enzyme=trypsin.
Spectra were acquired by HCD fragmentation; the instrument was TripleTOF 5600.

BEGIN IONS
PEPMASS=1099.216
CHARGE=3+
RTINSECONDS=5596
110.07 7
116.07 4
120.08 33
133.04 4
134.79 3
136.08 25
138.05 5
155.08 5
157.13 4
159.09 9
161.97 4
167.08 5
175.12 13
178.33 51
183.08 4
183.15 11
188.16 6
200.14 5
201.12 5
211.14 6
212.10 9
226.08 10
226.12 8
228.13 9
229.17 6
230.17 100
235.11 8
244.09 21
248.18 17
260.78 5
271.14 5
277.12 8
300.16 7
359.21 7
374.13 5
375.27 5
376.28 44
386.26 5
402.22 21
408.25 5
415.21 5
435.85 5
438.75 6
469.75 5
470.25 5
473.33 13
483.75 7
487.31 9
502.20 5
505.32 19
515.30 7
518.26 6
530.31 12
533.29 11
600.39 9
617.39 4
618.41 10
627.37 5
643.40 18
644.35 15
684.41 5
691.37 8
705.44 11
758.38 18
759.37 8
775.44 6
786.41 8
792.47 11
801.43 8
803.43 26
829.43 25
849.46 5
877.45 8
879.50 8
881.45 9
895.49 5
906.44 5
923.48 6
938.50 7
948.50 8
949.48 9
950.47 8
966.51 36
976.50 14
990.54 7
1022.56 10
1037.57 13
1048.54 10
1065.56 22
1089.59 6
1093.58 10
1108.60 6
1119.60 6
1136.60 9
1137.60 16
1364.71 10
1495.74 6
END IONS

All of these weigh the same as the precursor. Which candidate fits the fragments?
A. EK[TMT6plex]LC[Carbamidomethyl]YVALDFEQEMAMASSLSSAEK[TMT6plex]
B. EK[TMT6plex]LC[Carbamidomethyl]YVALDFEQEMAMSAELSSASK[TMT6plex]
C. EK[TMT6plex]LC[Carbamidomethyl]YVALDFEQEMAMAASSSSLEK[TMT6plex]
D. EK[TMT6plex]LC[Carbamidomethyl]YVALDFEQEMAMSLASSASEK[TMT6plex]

Option C: EK[TMT6plex]LC[Carbamidomethyl]YVALDFEQEMAMAASSSSLEK[TMT6plex]. Totals of matched b and y ions: 9 for A, 7 for B, 13 for C and 8 for D.

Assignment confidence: very strong
Identified fragments: Imm-F 120.08 | Imm-C(cam) 133.04 | Imm-Y 136.08 | whole tag 230.17 | int(ALD) 300.16 | y1 376.28 | b2 487.31 | y2 505.32 | b3 600.39 | y3 618.41 | y4 705.44 | y5-NH3 775.44 | y5 792.47 | y6 879.50 | a5 895.49 | b5 923.48 | b6 1022.56 | y8 1037.57 | b7 1093.58 | y9 1108.60